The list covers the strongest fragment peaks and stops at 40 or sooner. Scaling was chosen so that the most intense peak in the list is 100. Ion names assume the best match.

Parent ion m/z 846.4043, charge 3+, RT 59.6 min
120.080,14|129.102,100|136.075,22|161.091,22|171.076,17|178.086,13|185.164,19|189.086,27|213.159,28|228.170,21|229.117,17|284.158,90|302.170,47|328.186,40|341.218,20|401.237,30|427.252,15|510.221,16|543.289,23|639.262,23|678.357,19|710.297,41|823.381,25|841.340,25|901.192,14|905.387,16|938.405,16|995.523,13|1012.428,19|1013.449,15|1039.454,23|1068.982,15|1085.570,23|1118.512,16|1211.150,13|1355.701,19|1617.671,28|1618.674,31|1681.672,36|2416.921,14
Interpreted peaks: y4 = 510.221; y5 = 639.262; y6 = 710.297; y7 = 823.381; y8 = 938.405; y9 = 1039.454; y14 = 1681.672; y14²⁺ = 841.340; y15²⁺ = 905.387; y17²⁺ = 1012.428; y18²⁺ = 1068.982; y19²⁺ = 1118.512; b2 = 189.086; b3 = 302.170; b4 = 401.237; y1-H2O = 129.102; y14-CH4SO = 1617.671; b2-H2O = 171.076; b3-H2O = 284.158; a2 = 161.091; IV-CO internal = 185.164; IV internal = 213.159; VK internal = 228.170; LD internal = 229.117; VLD internal = 328.186; VLDV internal = 427.252; y14-CH4SO 13C = 1618.674
Sequences that fit:
- STIVLDVKPWDDETDLAEM[Oxidation]ESK, probability 0.99
Modified residues: oxidation on M19 | Formula: C109H173N25O42S | Monoisotopic mass: 2536.1891 Da | Mass error: +0.8 ppm | Matched intensity: 78% | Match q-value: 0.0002 | Observed mass: 2536.191 Da | Stretches of unproven order: S1-T2, D6-V7, P9-E13, M19-K22

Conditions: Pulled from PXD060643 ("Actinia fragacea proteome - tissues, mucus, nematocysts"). The sample derives from Actinia fragacea. Sample details: extract: SDT buffer protein extract, trypsin digest. The digesting enzyme was trypsin. Instrument = Q Exactive HF.